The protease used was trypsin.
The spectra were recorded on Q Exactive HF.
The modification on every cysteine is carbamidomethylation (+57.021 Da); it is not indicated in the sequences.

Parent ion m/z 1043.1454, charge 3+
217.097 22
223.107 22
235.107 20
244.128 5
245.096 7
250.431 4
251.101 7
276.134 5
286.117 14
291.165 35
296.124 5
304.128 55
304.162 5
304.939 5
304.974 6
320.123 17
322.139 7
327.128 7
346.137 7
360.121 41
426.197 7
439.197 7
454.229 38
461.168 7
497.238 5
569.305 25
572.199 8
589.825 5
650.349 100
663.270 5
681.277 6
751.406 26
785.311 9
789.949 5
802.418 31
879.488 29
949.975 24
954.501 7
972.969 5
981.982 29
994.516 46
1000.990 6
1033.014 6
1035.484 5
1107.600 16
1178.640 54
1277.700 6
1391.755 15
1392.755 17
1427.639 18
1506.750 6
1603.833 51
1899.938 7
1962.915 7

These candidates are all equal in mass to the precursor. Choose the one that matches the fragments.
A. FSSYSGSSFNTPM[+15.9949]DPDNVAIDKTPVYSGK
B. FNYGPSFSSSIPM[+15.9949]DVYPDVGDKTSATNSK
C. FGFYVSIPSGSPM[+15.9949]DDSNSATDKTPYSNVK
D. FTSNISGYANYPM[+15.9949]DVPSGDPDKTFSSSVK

A fits best.

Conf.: 99%
Peak assignments:
217.097 b2-H2O
223.107 int(SY-CO)
235.107 b2
244.128 int(DK)
245.096 int(PM[+15.9949])
251.101 int(SY)
291.165 y3
304.128 b3-H2O
322.139 b3
327.128 int(PDN)
360.121 int(PM[+15.9949]D)
426.197 int(PDNV)
454.229 y4
461.168 int(TPM[+15.9949]D)
497.238 int(PDNVA)
572.199 int(PM[+15.9949]DPD)
589.825 y11++
650.349 y6
751.406 y7
785.311 b8-H2O
802.418 y15++
879.488 y8
949.975 y18-CH4SO++
972.969 y18-H2O++
981.982 y18++
994.516 y9
1107.600 y10
1178.640 y11
1277.700 y12
1391.755 y13
1392.755 y13 M+1
1603.833 y15